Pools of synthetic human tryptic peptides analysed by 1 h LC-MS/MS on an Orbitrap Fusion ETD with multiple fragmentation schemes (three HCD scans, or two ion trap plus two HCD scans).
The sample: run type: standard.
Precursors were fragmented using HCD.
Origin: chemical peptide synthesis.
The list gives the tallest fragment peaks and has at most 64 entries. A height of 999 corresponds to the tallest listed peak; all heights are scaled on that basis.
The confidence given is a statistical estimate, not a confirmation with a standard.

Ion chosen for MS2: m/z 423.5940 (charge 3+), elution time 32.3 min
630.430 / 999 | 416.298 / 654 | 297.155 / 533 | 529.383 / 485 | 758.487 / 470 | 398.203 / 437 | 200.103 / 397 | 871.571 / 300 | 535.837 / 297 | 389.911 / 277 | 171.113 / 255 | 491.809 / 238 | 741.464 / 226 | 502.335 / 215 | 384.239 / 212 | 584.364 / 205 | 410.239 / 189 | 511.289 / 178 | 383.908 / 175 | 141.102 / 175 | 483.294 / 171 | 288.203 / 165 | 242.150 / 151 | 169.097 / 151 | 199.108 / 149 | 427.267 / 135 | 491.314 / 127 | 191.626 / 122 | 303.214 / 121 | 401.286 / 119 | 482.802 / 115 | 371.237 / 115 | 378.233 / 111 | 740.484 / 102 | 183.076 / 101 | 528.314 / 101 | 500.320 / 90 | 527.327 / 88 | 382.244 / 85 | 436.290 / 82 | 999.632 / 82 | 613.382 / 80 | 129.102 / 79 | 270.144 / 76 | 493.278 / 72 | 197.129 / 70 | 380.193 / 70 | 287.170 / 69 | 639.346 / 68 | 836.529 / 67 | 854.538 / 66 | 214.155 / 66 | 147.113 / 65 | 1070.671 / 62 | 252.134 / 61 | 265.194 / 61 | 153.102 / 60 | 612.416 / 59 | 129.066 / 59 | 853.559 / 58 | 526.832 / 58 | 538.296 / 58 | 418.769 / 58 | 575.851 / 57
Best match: TPAQIQTLLRK
Est. probability: 0.99
Modifications: none
Formula: C56H101N17O16
Calculated monoisotopic mass: 1267.7612 Da
Matched intensity: 80%
Cleavages seen: 10 of 10
Observed mass: 1267.760 Da
Order not fixed by the main ion series: none
Matched peaks: {"y1-H2O": 129.102, "internal-PA-CO": 141.102, "y1": 147.113, "internal-PA": 169.097, "a2": 171.113, "b2": 199.108, "internal-AQ": 200.103, "a3": 242.150, "b3-H2O": 252.134, "y4(2+)": 265.194, "b3": 270.144, "internal-PAQ": 297.155, "y2": 303.214, "y6-NH3(2+)": 371.237, "b4-H2O": 380.193, "y10(3+)": 389.911, "b4": 398.203, "internal-PAQI": 410.239, "y3": 416.298, "y7(2+)": 436.290, "a5": 483.294, "y8-H2O(2+)": 491.314, "y8-NH3(2+)": 491.809, "b5-H2O": 493.278, "y8(2+)": 500.320, "b5": 511.289, "y9-H2O(2+)": 526.832, "y9-NH3(2+)": 527.327, "y4": 529.383, "y9(2+)": 535.837, "internal-PAQIQ": 538.296, "y10-NH3(2+)": 575.851, "y10(2+)": 584.364, "y5-H2O": 612.416, "y5": 630.430, "b6": 639.346, "y6-H2O": 740.484, "y6-NH3": 741.464, "y6": 758.487, "y7-H2O": 853.559, "y7-NH3": 854.538, "y7": 871.571, "y8": 999.632, "y9": 1070.671}